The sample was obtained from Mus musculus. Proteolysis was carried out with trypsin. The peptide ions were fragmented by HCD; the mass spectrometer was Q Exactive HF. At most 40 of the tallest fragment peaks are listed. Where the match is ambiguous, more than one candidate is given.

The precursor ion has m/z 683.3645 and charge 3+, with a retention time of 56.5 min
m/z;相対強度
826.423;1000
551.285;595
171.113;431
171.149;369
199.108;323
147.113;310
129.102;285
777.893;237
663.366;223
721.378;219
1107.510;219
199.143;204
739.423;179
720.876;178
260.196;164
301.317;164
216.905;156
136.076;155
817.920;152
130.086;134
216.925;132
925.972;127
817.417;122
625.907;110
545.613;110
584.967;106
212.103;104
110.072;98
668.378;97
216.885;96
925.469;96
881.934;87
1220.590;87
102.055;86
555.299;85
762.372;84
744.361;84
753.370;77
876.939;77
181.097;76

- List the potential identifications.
  VVPTPNN(deam)GSTELVALHRDK
Probability correct: 95%

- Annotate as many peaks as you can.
  y1 (147.11); y4 (555.30); y5 (668.38); y6 (739.42); y12 2+ (663.37); y13 2+ (720.88); y14 2+ (777.89); y15 2+ (826.42); y16 2+ (876.94); y16 3+ (584.97); y17 2+ (925.47); b2 (199.14); y1-H2O (129.10); y1-NH3 (130.09); y15-H2O 2+ (817.42); y15-NH3 2+ (817.92); b8-H2O (762.37); a2 (171.15); int. VA (171.11); int. PT-H2O (181.10); int. PT (199.11); int. PN (212.10); E immonium (102.06); H immonium (110.07); y13 2+ M+1 (721.38); y17 2+ M+1 (925.97)